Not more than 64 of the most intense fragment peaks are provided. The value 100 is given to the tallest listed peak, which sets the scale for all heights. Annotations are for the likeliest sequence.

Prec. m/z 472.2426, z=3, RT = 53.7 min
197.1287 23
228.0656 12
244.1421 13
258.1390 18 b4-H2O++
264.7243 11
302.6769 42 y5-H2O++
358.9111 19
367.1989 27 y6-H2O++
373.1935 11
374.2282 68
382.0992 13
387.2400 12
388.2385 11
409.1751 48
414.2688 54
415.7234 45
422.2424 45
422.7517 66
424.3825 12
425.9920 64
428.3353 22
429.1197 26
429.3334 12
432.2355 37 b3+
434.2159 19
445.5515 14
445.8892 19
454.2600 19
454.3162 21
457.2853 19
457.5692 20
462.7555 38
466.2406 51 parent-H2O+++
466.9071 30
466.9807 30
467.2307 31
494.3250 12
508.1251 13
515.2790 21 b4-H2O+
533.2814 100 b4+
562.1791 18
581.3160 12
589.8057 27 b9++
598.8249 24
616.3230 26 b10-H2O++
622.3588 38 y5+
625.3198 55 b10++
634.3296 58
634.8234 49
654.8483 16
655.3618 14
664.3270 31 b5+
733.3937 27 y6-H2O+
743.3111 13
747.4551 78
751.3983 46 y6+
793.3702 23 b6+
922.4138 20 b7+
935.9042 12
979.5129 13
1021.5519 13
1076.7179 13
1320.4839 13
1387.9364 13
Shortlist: {"RFQTMEEKKAF": "99%"}
Mods: none | Elemental formula: C63H99N17O18S | Calculated monoisotopic mass: 1413.7075 Da | Matched intensity: 32% | Bond coverage: 7 of 10 | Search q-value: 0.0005 | Protein match: Large ribosomal subunit protein uL3 (RPL3, P39023) | Order not shown by the fragments: R1-Q3

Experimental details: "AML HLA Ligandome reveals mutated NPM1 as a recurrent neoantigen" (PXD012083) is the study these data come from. Organism: Homo sapiens. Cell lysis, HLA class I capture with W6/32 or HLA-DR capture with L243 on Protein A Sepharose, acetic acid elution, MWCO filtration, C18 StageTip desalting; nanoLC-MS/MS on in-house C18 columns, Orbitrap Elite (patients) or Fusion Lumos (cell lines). Sample conditions: material: peripheral blood mononuclear cells; clinical group: acute myeloid leukemia; extract: HLA-bound peptides (immunoprecipitation). The spectra come from peptides that were not subjected to protease digestion. Ions fragmented via CID.